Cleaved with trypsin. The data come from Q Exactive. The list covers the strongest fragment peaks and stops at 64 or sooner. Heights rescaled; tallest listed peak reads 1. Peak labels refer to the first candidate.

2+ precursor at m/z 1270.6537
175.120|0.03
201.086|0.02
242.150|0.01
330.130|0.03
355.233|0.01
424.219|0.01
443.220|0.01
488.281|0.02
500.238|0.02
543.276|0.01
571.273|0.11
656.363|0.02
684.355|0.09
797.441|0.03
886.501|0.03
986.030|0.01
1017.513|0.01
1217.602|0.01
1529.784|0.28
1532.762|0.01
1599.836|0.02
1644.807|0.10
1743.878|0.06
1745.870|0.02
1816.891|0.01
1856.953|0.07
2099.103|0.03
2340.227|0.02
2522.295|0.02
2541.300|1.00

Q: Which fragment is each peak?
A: 175.120 y1 | 201.086 b2 | 242.150 internal LGA | 330.130 b3 | 355.233 internal LGAI | 443.220 b4 | 488.281 y4 | 500.238 b5 | 543.276 a6 | 571.273 b6 | 656.363 a7 | 684.355 b7 | 797.441 b8 | 886.501 y8 | 1217.602 y11 | 1529.784 y14 | 1644.807 y15 | 1743.878 y16 | 1856.953 y17 | 2340.227 y22

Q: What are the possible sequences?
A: AEELGAIIVDPSKTDDVVAEIAER (very high, 99%)

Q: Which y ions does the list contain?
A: y1, y4, y8, y11, y14, y15, y16, y17 and y22.

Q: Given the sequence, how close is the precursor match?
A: The expected m/z is 1270.6581, making the error -3.5 ppm.

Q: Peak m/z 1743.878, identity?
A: Identity of m/z 1743.878: y16 - the last 16 residues (VDPSKTDDVVAEIAER), charge 1+.